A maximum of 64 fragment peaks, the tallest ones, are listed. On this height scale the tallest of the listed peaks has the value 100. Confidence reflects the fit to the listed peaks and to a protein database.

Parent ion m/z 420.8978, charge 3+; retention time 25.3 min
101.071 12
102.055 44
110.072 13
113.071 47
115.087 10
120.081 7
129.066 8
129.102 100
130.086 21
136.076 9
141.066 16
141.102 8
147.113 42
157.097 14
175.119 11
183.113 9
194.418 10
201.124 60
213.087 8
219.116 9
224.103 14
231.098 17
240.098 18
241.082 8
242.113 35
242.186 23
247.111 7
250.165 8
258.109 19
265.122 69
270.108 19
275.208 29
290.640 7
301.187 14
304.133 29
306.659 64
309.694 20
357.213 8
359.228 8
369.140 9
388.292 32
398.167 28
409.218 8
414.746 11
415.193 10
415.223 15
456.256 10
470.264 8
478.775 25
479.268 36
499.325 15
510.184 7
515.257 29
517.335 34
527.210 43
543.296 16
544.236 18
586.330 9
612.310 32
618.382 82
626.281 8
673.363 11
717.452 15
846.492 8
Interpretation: REQ(+0.98)EVTELKK
Conf.: probable
Other candidates: R(+0.98)EQEVTELKK [outside chance]
The doubt is over which residue is modified.
Mods: deamidation on Q3
Elemental formula: C53H93N15O20
Theoretical neutral mass: 1259.6721 Da
Share of listed intensity explained: 45%
Protein match: Myosin-14 (MYH14, Q7Z406)
Precursor neutral mass: 1259.672 Da
Explained peaks (first sequence):
102.055 → immonium E
129.102 → y1-H2O
130.086 → y1-NH3
147.113 → y1
250.165 → y4-H2O++
275.208 → y2
309.694 → y5++
359.228 → y6++
388.292 → y3
398.167 → b3-NH3
414.746 → y7-H2O++
415.193 → b3
415.223 → precursor-NH3+++
479.268 → y8-H2O++
499.325 → y4-H2O
517.335 → y4
527.210 → b4-NH3
544.236 → b4
618.382 → y5
626.281 → b5-NH3
717.452 → y6
846.492 → y7

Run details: Source organism: Homo sapiens. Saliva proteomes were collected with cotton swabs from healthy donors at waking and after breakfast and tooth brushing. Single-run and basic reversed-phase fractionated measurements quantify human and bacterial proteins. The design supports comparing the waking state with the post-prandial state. Experimental condition: material: saliva; clinical group: healthy; fraction: 1. Proteolysis: trypsin. Fragmentation was carried out by HCD.